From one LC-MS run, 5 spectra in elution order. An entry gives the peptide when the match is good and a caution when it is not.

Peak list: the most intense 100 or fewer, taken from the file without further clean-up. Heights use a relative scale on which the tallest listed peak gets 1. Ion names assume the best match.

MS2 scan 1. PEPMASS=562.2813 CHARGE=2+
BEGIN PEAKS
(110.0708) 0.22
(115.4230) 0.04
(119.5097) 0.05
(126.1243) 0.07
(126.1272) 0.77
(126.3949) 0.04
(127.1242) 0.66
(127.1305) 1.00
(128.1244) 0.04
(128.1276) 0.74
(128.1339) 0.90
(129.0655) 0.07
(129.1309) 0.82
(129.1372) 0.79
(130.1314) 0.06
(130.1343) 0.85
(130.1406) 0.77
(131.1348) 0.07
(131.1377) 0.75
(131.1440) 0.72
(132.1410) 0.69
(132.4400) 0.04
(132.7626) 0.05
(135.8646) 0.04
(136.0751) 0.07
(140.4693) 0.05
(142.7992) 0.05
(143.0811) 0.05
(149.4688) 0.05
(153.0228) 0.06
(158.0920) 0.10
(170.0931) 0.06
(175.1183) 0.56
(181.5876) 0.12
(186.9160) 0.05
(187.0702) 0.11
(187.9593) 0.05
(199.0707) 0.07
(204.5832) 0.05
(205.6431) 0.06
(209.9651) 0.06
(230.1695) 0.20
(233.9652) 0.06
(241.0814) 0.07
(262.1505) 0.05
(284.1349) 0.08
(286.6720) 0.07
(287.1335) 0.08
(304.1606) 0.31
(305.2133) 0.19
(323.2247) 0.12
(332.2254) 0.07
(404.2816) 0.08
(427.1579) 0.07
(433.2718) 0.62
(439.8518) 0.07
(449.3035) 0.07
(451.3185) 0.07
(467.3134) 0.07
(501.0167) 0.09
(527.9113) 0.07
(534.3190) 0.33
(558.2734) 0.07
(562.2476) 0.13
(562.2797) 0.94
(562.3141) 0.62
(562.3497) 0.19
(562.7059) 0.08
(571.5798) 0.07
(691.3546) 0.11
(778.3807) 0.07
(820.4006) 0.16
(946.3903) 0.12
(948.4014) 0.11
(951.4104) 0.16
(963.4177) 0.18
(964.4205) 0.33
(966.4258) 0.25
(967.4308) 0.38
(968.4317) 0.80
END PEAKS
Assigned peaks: none
Peptide: no confident match

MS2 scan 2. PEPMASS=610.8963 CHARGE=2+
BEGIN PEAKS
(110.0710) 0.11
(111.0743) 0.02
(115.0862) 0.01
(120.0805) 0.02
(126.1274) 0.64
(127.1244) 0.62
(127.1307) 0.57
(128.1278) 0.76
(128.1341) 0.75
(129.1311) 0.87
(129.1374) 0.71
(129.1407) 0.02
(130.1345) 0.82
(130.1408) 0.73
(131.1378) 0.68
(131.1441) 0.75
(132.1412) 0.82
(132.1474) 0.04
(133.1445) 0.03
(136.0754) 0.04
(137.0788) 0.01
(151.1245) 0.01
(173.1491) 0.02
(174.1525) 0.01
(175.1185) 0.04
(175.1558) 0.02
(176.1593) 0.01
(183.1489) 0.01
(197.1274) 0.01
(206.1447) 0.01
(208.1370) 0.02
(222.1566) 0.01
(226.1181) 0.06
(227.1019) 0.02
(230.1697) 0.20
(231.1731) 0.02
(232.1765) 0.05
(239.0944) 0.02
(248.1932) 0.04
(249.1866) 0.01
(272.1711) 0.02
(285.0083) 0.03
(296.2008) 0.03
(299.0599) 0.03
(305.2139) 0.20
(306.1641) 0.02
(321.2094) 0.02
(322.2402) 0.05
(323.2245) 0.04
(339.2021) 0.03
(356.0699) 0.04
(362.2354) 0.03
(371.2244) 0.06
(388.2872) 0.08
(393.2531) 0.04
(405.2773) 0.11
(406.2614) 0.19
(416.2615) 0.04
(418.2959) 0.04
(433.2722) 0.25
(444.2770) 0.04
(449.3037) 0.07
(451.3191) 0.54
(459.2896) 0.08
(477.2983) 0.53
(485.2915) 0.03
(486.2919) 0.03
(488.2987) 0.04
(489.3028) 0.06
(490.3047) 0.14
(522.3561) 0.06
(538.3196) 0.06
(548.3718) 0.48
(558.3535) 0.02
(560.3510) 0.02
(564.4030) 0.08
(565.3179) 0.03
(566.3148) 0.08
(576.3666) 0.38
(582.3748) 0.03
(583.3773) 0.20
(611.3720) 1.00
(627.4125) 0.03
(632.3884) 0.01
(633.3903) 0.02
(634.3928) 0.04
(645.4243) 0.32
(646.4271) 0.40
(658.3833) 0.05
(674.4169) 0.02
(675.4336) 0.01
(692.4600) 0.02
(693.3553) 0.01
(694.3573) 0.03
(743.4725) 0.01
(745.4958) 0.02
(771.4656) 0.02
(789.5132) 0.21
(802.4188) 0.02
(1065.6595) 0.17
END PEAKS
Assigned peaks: none
Peptide: no confident match

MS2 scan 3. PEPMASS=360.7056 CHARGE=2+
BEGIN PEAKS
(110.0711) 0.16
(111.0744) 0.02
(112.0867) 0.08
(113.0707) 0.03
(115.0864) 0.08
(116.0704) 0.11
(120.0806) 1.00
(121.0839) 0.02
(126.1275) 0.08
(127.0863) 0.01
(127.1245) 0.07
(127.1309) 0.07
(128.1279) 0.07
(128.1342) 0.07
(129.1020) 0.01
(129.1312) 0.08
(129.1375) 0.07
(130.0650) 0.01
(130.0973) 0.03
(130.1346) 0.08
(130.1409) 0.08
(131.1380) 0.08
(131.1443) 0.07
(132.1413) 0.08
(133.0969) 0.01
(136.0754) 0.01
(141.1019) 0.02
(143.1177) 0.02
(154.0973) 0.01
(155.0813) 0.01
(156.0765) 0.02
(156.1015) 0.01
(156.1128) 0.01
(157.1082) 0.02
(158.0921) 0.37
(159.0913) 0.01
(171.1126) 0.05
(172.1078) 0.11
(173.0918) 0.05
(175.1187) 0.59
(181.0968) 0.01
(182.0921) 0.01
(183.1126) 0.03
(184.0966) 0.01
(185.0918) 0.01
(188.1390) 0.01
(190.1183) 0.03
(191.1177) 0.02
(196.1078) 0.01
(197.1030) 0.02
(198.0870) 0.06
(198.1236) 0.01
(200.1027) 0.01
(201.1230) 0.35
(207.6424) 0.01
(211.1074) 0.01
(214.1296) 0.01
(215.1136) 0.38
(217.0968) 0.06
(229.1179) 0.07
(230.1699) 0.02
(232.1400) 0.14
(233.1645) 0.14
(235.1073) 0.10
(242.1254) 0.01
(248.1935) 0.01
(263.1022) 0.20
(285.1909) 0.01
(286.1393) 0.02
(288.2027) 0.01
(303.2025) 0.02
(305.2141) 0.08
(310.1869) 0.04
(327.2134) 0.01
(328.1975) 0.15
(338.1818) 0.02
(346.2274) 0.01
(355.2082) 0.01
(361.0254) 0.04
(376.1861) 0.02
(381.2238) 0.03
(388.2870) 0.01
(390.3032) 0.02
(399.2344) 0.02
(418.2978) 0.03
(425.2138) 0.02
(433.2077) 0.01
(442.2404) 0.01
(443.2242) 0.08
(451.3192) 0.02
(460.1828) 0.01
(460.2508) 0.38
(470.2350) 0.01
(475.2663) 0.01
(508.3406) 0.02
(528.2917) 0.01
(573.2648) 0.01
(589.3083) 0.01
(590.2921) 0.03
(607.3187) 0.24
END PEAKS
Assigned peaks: none
Peptide: not identified

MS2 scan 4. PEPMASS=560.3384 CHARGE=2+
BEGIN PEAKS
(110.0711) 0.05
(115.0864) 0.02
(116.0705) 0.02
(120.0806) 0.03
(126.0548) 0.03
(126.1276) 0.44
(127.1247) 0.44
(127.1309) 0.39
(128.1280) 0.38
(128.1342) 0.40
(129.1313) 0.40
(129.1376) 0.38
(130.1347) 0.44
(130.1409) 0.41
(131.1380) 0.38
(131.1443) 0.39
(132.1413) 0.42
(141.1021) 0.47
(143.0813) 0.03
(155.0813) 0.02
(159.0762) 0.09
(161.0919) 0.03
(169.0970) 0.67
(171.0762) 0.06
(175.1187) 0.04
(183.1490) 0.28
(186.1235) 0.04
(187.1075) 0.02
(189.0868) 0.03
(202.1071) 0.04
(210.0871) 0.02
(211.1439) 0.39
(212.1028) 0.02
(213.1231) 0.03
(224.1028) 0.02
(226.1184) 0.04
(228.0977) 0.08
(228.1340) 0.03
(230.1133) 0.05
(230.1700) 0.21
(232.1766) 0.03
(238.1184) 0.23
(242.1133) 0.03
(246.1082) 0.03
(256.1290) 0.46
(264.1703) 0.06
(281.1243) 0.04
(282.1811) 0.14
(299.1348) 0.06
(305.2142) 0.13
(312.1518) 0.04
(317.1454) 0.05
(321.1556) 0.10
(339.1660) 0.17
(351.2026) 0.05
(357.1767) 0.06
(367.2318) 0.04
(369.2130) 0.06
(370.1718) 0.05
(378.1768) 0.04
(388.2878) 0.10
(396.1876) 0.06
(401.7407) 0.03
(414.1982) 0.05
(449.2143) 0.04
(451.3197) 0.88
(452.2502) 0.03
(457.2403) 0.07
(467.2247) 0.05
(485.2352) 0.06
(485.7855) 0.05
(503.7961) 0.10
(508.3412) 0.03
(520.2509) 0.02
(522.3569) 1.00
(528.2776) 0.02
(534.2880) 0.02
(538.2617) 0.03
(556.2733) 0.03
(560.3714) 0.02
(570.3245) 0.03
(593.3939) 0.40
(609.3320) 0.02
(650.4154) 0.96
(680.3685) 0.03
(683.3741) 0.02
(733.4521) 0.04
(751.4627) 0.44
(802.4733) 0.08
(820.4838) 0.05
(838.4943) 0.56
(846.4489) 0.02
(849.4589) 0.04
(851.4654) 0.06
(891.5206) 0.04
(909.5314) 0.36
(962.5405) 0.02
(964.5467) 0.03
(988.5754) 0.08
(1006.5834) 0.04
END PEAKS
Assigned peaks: none
Peptide: unidentified

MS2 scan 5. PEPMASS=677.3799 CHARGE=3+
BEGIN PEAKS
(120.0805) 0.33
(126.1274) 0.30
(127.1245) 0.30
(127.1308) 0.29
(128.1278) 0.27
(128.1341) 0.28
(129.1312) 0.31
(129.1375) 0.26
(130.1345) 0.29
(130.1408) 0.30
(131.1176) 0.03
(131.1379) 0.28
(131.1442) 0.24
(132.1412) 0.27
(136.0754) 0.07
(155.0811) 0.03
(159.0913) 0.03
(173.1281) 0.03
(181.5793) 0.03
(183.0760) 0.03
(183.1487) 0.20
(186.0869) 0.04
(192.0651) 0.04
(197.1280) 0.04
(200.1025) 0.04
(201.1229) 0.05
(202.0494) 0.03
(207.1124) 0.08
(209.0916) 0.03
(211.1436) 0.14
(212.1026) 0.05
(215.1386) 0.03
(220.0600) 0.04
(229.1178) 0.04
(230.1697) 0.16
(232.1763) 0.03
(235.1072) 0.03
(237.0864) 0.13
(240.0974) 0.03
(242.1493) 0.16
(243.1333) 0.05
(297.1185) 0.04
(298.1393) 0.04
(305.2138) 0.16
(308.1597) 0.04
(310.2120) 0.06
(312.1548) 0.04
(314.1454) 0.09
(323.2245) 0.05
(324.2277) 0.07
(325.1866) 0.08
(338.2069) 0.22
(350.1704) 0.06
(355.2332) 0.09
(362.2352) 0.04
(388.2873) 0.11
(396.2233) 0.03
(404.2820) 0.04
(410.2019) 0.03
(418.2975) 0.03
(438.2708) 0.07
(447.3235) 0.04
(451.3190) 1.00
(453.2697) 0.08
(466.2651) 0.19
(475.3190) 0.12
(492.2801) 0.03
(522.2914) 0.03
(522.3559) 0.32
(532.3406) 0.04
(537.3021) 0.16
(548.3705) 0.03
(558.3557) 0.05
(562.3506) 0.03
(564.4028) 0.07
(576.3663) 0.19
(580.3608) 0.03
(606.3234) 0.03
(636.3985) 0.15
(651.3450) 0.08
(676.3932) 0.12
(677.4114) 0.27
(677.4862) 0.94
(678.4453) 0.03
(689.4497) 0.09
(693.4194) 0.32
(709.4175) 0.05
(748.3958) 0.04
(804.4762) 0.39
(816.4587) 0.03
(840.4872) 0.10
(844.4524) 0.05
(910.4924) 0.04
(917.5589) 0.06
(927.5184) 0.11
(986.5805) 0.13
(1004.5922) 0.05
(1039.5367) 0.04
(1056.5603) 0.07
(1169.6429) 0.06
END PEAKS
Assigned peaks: none
Peptide: unassigned

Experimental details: The sample was prepared from Mus musculus. Sample details: material: chondrocytes; extract: total protein (unenriched); fraction: 10. The protease used was trypsin. The instrument in this experiment was Orbitrap Fusion Lumos.